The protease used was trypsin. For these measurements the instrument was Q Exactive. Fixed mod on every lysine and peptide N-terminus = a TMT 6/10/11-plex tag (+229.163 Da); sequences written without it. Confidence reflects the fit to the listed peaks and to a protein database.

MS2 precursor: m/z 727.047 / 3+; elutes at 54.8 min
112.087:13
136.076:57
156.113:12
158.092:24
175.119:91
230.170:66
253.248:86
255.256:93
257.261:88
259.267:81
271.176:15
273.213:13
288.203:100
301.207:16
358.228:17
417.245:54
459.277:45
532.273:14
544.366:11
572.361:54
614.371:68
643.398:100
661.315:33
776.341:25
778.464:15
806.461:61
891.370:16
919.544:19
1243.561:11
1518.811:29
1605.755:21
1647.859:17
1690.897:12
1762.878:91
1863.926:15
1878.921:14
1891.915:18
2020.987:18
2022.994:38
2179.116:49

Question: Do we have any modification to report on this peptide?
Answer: Negative.

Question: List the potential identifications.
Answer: AGTIAYLVNRDDEDELR [99%]

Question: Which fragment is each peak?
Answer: 112.087: imm R-NH3, 136.076: imm Y, 158.092: y1-NH3, 175.119: y1, 230.170: whole tag, 271.176: y2-NH3, 273.213: a1, 288.203: y2, 301.207: b1, 358.228: b2, 417.245: y3, 459.277: b3, 532.273: y4, 544.366: a4, 572.361: b4, 643.398: b5, 661.315: y5, 776.341: y6, 778.464: a6, 806.461: b6, 891.370: y7, 919.544: b7, 1243.561: y10-NH3, 1518.811: b12, 1647.859: b13, 1762.878: b14, 1863.926: a15, 1878.921: y16, 1891.915: b15, 2179.116: precursor

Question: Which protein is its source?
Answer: Cupin type-1 domain-containing protein (KIW84_050650, A0A9D5AEW2, Pisum sativum), residues 129 to 145 (shared; other genes: 1).

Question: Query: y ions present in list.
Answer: y1, y2, y3, y4, y5, y6, y7 and y16.

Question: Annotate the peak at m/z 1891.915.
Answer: The peak at m/z 1891.915 is b15: the first 15 residues (AGTIAYLVNRDDEDE), charge 1+.

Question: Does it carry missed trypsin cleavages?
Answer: 1 missed, following R10.